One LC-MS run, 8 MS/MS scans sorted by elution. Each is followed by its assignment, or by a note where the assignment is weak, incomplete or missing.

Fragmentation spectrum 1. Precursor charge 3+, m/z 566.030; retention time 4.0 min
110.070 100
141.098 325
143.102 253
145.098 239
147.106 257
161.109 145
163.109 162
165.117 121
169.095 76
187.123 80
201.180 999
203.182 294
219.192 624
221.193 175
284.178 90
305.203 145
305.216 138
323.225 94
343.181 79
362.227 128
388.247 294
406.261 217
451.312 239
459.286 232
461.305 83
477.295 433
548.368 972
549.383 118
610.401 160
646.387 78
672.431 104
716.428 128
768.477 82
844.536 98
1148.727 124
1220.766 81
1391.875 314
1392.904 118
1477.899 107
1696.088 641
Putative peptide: (itraq8)-TAPAAK(itraq8)PK(itraq8)
Confidence: 99%
Could also be: none close
PTMs: an iTRAQ 8-plex tag on the N-terminus, an iTRAQ 8-plex tag on K6 and an iTRAQ 8-plex tag on K8 | Chemical formula: C56[13C]21H134N19[15N]3O19 | Bond coverage: 5 of 7
Explained peaks: y2 548.368 | precursor 1696.088 | b2 477.295 | y1 451.312 | b2-H2O 459.286 | b1 406.261 | y6(2+) 610.401 | b5 716.428 | b6 1148.727 | internal-PAAK(itraq8) 672.431

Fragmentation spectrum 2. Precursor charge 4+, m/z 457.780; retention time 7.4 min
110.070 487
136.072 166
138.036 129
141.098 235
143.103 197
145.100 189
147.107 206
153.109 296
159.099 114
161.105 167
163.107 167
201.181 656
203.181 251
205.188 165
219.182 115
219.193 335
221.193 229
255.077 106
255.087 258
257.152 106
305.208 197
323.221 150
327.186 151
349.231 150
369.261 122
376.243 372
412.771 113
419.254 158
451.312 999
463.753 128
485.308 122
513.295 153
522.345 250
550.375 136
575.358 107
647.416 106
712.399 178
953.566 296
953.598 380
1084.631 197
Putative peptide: (itraq8)-K(itraq8)SEMPPVK(itraq8)
Confidence: 95%
Could also be: none close
PTMs: an iTRAQ 8-plex tag on the N-terminus, an iTRAQ 8-plex tag on K1 and an iTRAQ 8-plex tag on K8 | Chemical formula: C61[13C]21H142N19[15N]3O21S | Bond coverage: 5 of 7 | Taxon: Arachis hypogaea
Explained peaks: y1 451.312 | b3 953.598 | b4 1084.631 | b1(2+) 369.261 | b2(2+) 412.771

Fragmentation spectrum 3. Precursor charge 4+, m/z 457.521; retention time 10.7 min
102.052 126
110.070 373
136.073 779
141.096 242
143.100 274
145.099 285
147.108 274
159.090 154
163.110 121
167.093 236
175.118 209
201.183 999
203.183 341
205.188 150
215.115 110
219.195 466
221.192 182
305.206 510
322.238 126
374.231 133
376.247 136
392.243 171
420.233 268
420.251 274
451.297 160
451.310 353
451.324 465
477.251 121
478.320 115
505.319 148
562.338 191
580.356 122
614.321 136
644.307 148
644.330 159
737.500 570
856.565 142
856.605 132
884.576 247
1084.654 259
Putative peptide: (itraq8)-K(itraq8)FAEYEK(itraq8)
Confidence: 99%
Could also be: none close
PTMs: an iTRAQ 8-plex tag on the N-terminus, an iTRAQ 8-plex tag on K1 and an iTRAQ 8-plex tag on K7 | Chemical formula: C64[13C]21H135N18[15N]3O22 | Bond coverage: 6 of 6
Explained peaks: imm Y 136.073 | b1 737.500 | y1 451.324 | b4 1084.654 | b2 884.576 | y2-H2O 562.338 | a2 856.565 | y2 580.356 | b3(2+) 478.320

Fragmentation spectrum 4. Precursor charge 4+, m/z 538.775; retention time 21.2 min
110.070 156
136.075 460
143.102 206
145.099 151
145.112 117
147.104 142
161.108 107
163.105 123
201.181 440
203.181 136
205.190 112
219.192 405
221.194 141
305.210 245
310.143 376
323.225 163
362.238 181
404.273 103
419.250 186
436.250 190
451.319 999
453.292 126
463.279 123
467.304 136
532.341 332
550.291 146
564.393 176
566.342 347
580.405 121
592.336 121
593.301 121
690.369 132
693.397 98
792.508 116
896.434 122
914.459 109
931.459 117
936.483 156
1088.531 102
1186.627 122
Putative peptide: (itraq8)-MNTSTGAPPDYFDK(itraq8)
Confidence: 90%
Could also be: none close
PTMs: an iTRAQ 8-plex tag on the N-terminus and an iTRAQ 8-plex tag on K14 | Chemical formula: C81[13C]14H146N22[15N]2O30S | Bond coverage: 7 of 13
Explained peaks: y1 451.319 | imm Y 136.075 | y2 566.342 | cleaved tag 305.210 | b1 436.250 | b2 550.291 | b6 896.434 | y7(2+) 593.301 | y6 1088.531

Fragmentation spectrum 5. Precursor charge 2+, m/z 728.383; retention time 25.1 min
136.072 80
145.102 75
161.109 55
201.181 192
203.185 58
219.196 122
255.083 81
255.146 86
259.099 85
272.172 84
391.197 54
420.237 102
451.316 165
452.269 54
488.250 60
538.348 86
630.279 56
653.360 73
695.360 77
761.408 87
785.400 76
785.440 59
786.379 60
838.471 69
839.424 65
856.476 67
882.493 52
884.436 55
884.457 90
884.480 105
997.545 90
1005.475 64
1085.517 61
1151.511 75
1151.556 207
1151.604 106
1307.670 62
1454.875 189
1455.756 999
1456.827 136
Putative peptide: (itraq8)-FNEFEGGVPR
Confidence: 90%
Could also be: none close
PTMs: an iTRAQ 8-plex tag on the N-terminus | Chemical formula: C59[13C]7H98N17[15N]O19 | Bond coverage: 3 of 9
Explained peaks: precursor 1455.756 | y7 761.408 | y2-NH3 255.146 | y2 272.172 | b3 695.360 | b7 1085.517

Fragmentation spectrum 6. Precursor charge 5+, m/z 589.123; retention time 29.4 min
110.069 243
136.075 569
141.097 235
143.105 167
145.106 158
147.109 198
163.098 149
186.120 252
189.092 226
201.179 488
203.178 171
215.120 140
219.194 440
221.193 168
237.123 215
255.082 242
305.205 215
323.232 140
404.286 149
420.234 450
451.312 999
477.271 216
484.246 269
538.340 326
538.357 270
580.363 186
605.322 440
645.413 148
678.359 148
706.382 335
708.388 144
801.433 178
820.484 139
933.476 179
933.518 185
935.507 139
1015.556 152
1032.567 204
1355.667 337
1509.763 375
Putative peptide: (itraq8)-VVADAGHSANEPGIAAELVAANEK(itraq8)
Confidence: 60%
Could also be: none close
Explained peaks: y1 451.312 | b10-NH3(2+) 605.322 | b13 1509.763 | b11 1355.667 | imm H 110.069 | y2 580.363 | b1 404.286 | b11(2+) 678.359

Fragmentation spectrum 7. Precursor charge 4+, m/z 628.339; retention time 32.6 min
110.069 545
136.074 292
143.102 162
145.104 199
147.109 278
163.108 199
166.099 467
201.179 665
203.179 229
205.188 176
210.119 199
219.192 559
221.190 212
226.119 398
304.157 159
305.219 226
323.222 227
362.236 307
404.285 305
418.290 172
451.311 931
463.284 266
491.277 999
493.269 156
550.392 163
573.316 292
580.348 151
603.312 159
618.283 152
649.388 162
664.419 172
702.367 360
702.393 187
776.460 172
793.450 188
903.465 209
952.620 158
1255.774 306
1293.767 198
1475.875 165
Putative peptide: (itraq8)-GEPNSNESPQLFLENVK(itraq8)
Confidence: 90%
Could also be: none close
PTMs: an iTRAQ 8-plex tag on the N-terminus and an iTRAQ 8-plex tag on K17 | Chemical formula: C96[13C]14H176N28[15N]2O36 | Bond coverage: 7 of 16 | Taxon: Arachis hypogaea
Explained peaks: b2 491.277 | y1 451.311 | b4 702.367 | b1 362.236 | a2 463.284 | b6 903.465 | y4-NH3 776.460 | y3 664.419 | y2 550.392

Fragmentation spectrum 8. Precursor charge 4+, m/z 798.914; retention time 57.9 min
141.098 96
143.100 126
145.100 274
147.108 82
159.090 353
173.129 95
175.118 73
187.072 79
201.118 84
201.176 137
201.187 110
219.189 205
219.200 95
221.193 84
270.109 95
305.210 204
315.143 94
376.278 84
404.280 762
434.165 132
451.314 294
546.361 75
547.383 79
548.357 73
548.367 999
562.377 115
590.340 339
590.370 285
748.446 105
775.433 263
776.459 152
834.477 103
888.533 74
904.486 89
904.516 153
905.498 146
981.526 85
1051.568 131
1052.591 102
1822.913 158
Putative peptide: (itraq8)-VWWQFFGDNVGETVEIGNFDPK(itraq8)
Confidence: 90%
Could also be: none close
PTMs: an iTRAQ 8-plex tag on the N-terminus and an iTRAQ 8-plex tag on K22 | Chemical formula: C136[13C]14H214N34[15N]2O41 | Bond coverage: 8 of 21
Explained peaks: y2 548.367 | b1 404.280 | imm W 159.090 | y1 451.314 | b2 590.370 | cleaved tag 305.210 | y14 1822.913 | internal-FGDN 434.165 | b5 1051.568 | a3 748.446 | internal-WQ 315.143 | b4 904.486 | y6 981.526 | a1 376.278 | internal-GE 187.072

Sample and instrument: The sample was sourced from Arachis hypogaea. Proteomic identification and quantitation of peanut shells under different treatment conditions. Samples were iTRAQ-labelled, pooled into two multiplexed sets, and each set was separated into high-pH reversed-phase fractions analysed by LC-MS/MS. Sample conditions: run type: fraction series; material: shell; extract: high-pH reversed-phase peptide fraction; itraq channels: mixed treatment conditions. The protease here was trypsin. The spectra were recorded on TripleTOF 5600.